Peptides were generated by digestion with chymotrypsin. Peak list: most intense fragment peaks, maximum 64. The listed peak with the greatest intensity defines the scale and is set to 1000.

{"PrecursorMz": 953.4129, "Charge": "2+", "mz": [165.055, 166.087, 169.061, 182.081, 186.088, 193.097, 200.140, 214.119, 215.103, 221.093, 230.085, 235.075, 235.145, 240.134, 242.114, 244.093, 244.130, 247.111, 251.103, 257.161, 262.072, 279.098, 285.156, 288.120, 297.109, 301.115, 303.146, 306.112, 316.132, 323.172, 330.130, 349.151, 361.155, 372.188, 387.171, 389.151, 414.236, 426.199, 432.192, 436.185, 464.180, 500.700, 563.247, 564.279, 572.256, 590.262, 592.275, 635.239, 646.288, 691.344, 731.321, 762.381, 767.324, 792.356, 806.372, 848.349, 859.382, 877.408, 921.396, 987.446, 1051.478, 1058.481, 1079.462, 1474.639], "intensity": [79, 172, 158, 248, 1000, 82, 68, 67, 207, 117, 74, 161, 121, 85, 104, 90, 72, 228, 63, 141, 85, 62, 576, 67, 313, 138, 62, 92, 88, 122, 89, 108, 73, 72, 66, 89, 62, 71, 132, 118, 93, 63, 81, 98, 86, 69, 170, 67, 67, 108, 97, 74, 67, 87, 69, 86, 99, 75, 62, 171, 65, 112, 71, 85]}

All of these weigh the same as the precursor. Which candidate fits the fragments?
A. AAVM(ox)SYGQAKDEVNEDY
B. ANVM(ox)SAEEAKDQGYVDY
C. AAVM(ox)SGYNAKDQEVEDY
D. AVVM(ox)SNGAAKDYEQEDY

Candidate B, ANVM(ox)SAEEAKDQGYVDY.

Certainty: high
Peaks accounted for: 182.081 -> y1 +Y | 297.109 -> y2 +D | 987.446 -> y8 | 1058.481 -> y9 +A | 1474.639 -> y13 | 186.088 -> b2 +AN | 285.156 -> b3 +V | 432.192 -> b4 +M(ox) | 590.262 -> b6 +SA | 848.349 -> b8 +EE | 279.098 -> y2-H2O | 169.061 -> b2-NH3 | 572.256 -> b6-H2O | 257.161 -> a3 | 193.097 -> int(GY-CO) | 200.140 -> int(AK) | 214.119 -> int(NV) | 215.103 -> int(VD) | 221.093 -> int(GY) | 235.075 -> int(M(ox)S) | 244.093 -> int(DQ) | 244.130 -> int(KD) | 247.111 -> int(VM(ox)) | 288.120 -> int(SAE) | 301.115 -> int(DQG) | 306.112 -> int(M(ox)SA) | 330.130 -> int(AEE) | 349.151 -> int(QGY) | 361.155 -> int(NVM(ox)) | 372.188 -> int(KDQ) | 464.180 -> int(DQGY)